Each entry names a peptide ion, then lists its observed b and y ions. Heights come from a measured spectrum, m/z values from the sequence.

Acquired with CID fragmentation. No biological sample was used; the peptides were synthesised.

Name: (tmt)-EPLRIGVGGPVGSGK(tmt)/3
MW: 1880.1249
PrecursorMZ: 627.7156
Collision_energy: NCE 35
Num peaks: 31
359.213 160 b(1)
363.229 40 b(4) 2+
376.276 20 y(1)
387.240 20 y(6) 2+
433.297 80 y(2)
448.282 20 b(6) 2+
456.266 10 b(2)
497.816 20 b(7) 2+
520.329 80 y(3)
526.327 30 b(8) 2+
554.837 90 b(9) 2+
569.350 30 b(3)
577.351 300 y(4)
578.848 90 y(11) 2+
603.364 80 b(10) 2+
652.898 80 b(11) 2+
656.899 20 y(12) 2+
676.419 50 y(5)
681.409 60 b(12) 2+
713.441 10 y(13) 2+
725.451 40 b(4)
753.435 50 b(14) 2+
761.967 999 y(14) 2+
773.472 80 y(6)
830.493 40 y(7)
838.535 10 b(5)
887.515 80 y(8)
994.625 10 b(7)
1043.605 20 y(10)
1108.668 20 b(9)
1156.689 20 y(11)

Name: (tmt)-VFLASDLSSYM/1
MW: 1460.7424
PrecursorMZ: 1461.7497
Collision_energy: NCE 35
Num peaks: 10
476.307 120 b(2)
589.391 210 b(3)
660.428 230 b(4)
747.460 130 b(5)
862.487 999 b(6)
975.571 529 b(7)
1062.603 460 b(8)
1133.518 10 y(10)
1149.635 180 b(9)
1312.699 150 b(10)

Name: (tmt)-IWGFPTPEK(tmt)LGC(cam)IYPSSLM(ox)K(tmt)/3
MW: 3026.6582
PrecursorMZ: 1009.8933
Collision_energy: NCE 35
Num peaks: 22
343.254 143 b(1)
376.276 71 y(1)
529.334 143 b(2)
586.355 214 b(3)
733.423 500 b(4)
757.401 143 y(11) 2+
814.484 357 b(10) 2+
842.995 642 b(11) 2+
907.512 357 y(6)
923.010 428 b(12) 2+
931.524 143 b(6)
936.030 71 y(12) 2+
979.552 357 b(13) 2+
1049.078 214 y(14) 2+
1061.084 999 b(14) 2+
1070.575 214 y(7)
1148.128 571 y(16) 2+
1157.619 143 b(8)
1221.662 71 y(17) 2+
1250.173 214 y(18) 2+
1343.690 500 y(9)
1400.712 214 y(10)

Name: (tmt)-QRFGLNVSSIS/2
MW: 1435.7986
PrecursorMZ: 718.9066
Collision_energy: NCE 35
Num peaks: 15
358.229 20 b(1)
416.256 10 b(5) 2+
473.277 180 b(6) 2+
514.330 100 b(2)
522.811 130 b(7) 2+
566.327 340 b(8) 2+
609.843 999 b(9) 2+
661.398 20 b(3)
666.385 370 b(10) 2+
831.504 30 b(5)
945.547 50 b(6)
1044.615 60 b(7)
1079.584 30 y(10)
1131.647 40 b(8)
1218.679 80 b(9)

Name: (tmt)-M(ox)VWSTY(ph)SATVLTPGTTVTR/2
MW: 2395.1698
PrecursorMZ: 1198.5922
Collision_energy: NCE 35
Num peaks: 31
375.235 10 y(3)
377.206 20 b(1)
473.272 100 y(9) 2+
476.283 40 y(4)
634.352 40 y(6)
662.353 60 b(3)
731.405 390 y(7)
749.385 50 b(4)
824.403 20 y(15) 2+
832.452 260 y(8)
850.433 30 b(5)
867.919 40 y(16) 2+
945.536 260 y(9)
960.959 40 y(17) 2+
1010.493 50 y(18) 2+
1044.605 90 y(10)
1093.463 70 b(6)
1145.652 370 y(11)
1180.495 999 b(7)
1216.690 40 y(12)
1251.532 30 b(8)
1303.722 50 y(13)
1352.579 30 b(9)
1451.648 80 b(10)
1546.751 80 y(14)
1564.732 130 b(11)
1647.799 170 y(15)
1665.780 40 b(12)
1734.831 100 y(16)
1762.832 10 b(13)
1920.910 70 y(17)

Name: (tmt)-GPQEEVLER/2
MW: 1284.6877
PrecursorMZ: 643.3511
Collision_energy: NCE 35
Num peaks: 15
287.192 210 b(1)
304.162 20 y(2)
384.244 20 b(2)
417.246 50 y(3)
500.259 50 y(8) 2+
512.303 260 b(3)
516.314 659 y(4)
645.357 10 y(5)
770.388 999 b(5)
774.399 80 y(6)
869.457 689 b(6)
902.458 30 y(7)
982.541 410 b(7)
999.511 380 y(8)
1111.583 739 b(8)

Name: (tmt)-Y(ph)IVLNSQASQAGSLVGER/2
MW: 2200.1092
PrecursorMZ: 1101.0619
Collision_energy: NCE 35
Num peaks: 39
361.183 200 y(3)
458.746 30 y(9) 2+
460.251 120 y(4)
473.200 440 b(1)
502.262 30 y(10) 2+
573.336 170 y(5)
586.284 380 b(2)
601.810 50 y(12) 2+
645.326 20 y(13) 2+
660.367 140 y(6)
685.352 689 b(3)
702.347 50 y(14) 2+
717.389 480 y(7)
758.889 180 y(15) 2+
788.426 500 y(8)
798.436 919 b(4)
808.424 40 y(16) 2+
864.966 40 y(17) 2+
912.479 739 b(5)
916.485 290 y(9)
999.511 220 b(6)
1003.517 999 y(10)
1074.554 669 y(11)
1127.570 200 b(7)
1198.607 460 b(8)
1202.612 200 y(12)
1285.639 50 b(9)
1289.644 480 y(13)
1403.687 599 y(14)
1413.698 140 b(10)
1484.735 220 b(11)
1516.771 500 y(15)
1541.756 120 b(12)
1615.840 300 y(16)
1628.788 30 b(13)
1728.924 200 y(17)
1741.872 40 b(14)
1840.941 190 b(15)
1897.962 50 b(16)

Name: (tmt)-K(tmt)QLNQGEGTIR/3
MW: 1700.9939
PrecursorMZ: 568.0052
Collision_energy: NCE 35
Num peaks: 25
175.119 145 y(1)
288.203 54 y(2)
294.218 109 b(1) 2+
358.247 291 b(2) 2+
414.789 254 b(3) 2+
437.723 18 y(8) 2+
446.272 490 y(4)
471.810 345 b(4) 2+
494.265 54 y(9) 2+
535.840 418 b(5) 2+
558.294 36 y(10) 2+
575.315 36 y(5)
587.428 91 b(1)
628.872 999 b(7) 2+
632.336 291 y(6)
657.383 309 b(8) 2+
707.906 981 b(9) 2+
715.487 54 b(2)
760.395 164 y(7)
764.448 654 b(10) 2+
828.571 54 b(3)
874.438 254 y(8)
942.614 36 b(4)
987.522 91 y(9)
1115.580 73 y(10)

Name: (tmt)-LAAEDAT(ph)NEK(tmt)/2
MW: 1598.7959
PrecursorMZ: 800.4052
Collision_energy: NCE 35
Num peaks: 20
343.254 100 b(1)
376.276 400 y(1)
414.291 120 b(2)
436.210 50 y(5) 2+
485.328 100 b(3)
493.723 40 y(6) 2+
505.318 150 y(2)
558.245 20 y(7) 2+
593.763 20 y(8) 2+
614.371 230 b(4)
619.361 769 y(3)
629.282 20 y(9) 2+
729.398 999 b(5)
871.412 290 y(5)
986.439 100 y(6)
1095.492 50 b(8)
1115.482 40 y(7)
1186.519 90 y(8)
1224.535 150 b(9)
1257.556 100 y(9)

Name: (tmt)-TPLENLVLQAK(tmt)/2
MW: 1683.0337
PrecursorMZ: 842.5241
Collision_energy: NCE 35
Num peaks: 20
331.218 350 b(1)
376.276 240 y(1)
447.313 270 y(2)
541.355 60 b(3)
575.371 330 y(3)
670.397 270 b(4)
677.419 160 y(10) 2+
688.456 529 y(4)
784.440 170 b(5)
787.524 320 y(5)
897.524 210 b(6)
900.608 150 y(6)
996.593 350 b(7)
1014.651 290 y(7)
1109.677 180 b(8)
1143.693 100 y(8)
1237.735 170 b(9)
1256.778 20 y(9)
1308.772 140 b(10)
1353.830 999 y(10)